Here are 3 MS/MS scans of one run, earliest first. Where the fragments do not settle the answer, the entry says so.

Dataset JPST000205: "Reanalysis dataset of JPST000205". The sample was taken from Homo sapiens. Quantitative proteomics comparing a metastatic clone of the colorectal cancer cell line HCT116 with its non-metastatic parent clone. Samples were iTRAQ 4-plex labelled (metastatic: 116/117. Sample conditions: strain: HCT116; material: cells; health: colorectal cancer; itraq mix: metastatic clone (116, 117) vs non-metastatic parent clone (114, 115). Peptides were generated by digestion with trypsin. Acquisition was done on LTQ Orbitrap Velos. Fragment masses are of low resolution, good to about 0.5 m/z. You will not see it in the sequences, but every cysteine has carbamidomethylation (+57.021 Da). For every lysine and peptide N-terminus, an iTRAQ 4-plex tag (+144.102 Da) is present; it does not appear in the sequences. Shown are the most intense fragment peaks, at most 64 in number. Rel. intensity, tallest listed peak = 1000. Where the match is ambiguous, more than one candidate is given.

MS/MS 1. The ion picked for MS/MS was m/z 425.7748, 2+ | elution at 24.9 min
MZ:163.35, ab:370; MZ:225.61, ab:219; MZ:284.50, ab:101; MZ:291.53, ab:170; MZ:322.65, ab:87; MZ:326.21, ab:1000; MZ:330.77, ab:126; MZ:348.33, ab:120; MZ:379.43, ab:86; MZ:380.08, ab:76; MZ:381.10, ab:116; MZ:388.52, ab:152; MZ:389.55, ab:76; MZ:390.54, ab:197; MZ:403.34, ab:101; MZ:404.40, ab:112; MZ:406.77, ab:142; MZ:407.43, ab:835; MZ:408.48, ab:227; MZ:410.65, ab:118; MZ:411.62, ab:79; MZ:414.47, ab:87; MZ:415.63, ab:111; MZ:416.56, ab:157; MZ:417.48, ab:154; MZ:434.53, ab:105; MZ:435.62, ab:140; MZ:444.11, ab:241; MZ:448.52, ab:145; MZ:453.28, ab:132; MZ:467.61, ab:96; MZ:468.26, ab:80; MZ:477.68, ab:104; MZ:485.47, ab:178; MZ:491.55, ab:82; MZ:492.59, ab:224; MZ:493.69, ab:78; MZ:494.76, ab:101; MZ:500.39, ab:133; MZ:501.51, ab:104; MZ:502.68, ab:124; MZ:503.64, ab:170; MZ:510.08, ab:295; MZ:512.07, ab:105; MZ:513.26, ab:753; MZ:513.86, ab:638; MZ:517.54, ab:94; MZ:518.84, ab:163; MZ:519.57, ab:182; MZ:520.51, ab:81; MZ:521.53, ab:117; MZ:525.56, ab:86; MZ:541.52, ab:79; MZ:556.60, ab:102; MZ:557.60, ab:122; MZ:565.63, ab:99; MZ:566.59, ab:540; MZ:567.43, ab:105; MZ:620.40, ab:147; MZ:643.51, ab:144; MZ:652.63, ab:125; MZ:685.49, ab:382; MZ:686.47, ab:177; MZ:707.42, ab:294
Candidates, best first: not identified

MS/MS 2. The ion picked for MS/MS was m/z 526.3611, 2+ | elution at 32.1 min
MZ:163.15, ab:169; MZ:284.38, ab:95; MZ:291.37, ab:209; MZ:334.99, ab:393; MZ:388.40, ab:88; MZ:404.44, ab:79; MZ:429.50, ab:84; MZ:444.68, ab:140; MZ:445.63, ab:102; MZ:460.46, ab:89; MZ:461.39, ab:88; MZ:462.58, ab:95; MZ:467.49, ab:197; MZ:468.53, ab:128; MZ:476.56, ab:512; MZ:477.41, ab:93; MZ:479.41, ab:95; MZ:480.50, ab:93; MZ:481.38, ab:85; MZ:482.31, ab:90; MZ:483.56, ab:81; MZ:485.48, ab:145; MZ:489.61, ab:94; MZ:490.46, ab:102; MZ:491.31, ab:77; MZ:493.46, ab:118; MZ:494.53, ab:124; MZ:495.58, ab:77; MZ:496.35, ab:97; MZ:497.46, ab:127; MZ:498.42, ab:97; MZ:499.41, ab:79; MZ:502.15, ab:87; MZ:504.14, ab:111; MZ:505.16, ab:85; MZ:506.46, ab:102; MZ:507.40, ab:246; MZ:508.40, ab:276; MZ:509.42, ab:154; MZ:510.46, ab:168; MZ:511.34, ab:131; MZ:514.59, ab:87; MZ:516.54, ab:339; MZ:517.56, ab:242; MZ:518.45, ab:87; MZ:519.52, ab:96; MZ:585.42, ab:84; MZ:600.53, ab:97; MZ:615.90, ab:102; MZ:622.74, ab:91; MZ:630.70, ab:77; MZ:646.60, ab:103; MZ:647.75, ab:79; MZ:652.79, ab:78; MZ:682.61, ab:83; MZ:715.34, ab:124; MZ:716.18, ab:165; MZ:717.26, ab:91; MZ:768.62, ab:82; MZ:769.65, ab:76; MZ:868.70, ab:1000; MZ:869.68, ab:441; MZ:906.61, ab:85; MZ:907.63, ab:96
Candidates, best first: none found

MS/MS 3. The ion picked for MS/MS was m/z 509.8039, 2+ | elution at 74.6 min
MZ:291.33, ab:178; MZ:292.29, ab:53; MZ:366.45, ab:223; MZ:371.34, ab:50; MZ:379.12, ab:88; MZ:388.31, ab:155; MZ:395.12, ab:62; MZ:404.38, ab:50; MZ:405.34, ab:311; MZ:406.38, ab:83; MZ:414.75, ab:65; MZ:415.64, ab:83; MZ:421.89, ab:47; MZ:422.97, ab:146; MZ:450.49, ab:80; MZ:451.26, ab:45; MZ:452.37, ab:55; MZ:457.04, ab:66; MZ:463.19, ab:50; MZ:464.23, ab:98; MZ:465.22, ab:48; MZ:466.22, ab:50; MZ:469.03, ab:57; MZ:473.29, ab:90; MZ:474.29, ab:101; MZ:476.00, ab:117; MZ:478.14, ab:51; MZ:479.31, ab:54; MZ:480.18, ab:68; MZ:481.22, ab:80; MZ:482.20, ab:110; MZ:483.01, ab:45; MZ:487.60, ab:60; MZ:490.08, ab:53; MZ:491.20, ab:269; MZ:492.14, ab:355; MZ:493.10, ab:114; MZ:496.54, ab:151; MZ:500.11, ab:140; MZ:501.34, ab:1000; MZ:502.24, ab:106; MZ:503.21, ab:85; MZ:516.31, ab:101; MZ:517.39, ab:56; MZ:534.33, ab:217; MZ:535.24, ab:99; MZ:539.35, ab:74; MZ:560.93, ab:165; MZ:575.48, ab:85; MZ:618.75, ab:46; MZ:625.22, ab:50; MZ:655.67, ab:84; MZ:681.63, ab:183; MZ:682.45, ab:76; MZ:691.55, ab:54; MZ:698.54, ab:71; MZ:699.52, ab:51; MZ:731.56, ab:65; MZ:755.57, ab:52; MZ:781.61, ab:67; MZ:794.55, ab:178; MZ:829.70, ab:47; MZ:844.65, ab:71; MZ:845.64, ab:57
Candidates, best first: no peptide assigned